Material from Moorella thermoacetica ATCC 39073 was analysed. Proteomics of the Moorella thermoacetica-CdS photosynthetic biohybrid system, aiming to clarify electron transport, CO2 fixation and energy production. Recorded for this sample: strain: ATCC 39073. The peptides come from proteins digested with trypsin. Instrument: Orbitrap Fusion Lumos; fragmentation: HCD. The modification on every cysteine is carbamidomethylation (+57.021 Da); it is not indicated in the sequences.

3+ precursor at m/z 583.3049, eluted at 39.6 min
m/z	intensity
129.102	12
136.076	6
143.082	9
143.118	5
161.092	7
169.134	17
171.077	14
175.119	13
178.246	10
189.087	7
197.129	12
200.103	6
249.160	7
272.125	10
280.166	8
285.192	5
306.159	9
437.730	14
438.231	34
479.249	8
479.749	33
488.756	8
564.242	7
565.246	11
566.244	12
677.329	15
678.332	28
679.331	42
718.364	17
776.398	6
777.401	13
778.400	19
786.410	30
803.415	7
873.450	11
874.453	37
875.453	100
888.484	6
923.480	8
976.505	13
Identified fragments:
b2 143.08
y1 175.12
b3 200.10
b14-H2O++ 678.33
y13++ 718.36
y7 786.41
y15++ 803.42
parent++ 874.45
Suggested sequence: AAGISASEFKPEGQVTR
Probability correct: 80%
Close rivals: nothing close
Observed mass: 1746.893 Da